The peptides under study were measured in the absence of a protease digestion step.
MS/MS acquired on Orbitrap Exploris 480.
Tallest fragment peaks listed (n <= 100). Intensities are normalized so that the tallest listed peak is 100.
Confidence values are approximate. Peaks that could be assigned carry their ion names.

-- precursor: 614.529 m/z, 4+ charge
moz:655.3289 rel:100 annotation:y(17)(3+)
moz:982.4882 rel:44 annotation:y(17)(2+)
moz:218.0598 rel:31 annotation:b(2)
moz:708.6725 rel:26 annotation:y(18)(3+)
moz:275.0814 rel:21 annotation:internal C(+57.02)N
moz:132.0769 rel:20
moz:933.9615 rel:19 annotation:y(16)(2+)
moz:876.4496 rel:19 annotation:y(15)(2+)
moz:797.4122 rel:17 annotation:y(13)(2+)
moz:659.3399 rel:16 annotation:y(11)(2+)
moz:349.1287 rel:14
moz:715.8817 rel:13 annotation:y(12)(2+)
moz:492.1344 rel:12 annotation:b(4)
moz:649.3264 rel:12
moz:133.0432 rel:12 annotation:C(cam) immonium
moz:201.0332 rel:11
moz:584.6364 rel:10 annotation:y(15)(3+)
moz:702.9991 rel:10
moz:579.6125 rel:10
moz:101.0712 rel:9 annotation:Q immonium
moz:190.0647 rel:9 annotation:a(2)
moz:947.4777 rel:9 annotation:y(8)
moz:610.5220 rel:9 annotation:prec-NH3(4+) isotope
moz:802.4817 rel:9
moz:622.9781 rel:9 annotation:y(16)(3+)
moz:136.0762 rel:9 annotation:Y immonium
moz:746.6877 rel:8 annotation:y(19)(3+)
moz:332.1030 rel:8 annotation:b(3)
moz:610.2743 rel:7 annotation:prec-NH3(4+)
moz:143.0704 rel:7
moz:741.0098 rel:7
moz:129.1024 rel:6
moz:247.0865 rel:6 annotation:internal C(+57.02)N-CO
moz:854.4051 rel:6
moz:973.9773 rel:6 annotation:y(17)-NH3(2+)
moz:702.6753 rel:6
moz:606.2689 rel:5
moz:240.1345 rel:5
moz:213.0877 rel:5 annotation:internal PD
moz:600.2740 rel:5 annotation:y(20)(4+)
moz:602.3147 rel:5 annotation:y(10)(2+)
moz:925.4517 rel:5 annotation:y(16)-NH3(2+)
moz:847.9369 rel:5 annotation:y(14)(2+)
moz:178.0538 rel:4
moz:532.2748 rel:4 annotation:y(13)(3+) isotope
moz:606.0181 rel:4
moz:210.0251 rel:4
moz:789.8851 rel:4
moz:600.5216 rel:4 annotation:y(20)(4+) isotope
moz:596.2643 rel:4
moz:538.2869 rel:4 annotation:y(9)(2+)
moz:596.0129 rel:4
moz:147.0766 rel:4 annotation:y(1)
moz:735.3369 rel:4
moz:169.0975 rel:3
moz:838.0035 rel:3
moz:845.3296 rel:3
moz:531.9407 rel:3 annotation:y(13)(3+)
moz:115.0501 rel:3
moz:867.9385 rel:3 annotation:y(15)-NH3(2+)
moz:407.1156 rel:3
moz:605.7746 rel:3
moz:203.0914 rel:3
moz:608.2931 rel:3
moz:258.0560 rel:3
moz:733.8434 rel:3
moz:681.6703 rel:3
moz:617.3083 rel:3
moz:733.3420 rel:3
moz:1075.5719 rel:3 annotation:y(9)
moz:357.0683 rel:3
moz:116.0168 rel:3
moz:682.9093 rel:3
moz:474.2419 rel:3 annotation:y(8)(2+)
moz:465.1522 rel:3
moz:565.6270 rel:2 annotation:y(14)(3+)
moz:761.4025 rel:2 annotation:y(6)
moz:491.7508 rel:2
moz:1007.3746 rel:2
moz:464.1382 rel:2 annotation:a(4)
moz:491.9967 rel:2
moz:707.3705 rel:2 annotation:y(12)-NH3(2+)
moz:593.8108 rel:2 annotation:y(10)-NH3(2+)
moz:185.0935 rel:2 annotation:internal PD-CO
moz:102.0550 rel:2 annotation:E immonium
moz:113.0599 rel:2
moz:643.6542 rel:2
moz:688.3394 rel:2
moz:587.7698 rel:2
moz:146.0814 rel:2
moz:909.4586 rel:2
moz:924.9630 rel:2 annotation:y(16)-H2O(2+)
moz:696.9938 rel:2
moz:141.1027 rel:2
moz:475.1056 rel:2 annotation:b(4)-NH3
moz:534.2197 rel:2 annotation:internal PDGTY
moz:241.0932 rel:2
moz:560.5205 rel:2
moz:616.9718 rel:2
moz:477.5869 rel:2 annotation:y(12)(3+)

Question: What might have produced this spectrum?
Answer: GC(+57.02)NC(+57.02)PDGTYLNQKGEC(+57.02)VRKAQ, probability 99%